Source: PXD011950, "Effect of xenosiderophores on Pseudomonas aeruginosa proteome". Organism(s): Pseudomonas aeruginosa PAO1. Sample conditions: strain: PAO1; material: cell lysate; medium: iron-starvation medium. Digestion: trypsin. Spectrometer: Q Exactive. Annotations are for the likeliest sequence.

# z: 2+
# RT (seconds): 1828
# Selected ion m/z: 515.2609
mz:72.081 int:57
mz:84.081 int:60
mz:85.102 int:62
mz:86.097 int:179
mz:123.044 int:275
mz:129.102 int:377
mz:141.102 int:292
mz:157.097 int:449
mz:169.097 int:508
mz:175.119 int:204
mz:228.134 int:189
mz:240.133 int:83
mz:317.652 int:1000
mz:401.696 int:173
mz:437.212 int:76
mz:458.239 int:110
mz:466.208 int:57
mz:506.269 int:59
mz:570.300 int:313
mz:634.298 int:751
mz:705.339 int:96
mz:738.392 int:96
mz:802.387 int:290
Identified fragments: 175.119 (y1) | 466.208 (y4) | 634.298 (y6) | 317.652 (y6(2+)) | 705.339 (y7) | 802.387 (y8) | 401.696 (y8(2+)) | 437.212 (y9(2+)) | 157.097 (b2) | 228.134 (b3) | 570.300 (y6-64) | 738.392 (y8-64) | 129.102 (a2) | 141.102 (internal AP-28) | 169.097 (internal AP) | 240.133 (internal APA) | 72.081 (immonium V)
Possible peptides:
1. GVAPAPAGM[Oxidation]SR (firm)
Formula: C42H72N14O14S; Precursor error: -0.1 ppm; Explained intensity: 87%; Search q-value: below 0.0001; Taxon: Pseudomonas aeruginosa; Neutral mass: 1028.507 Da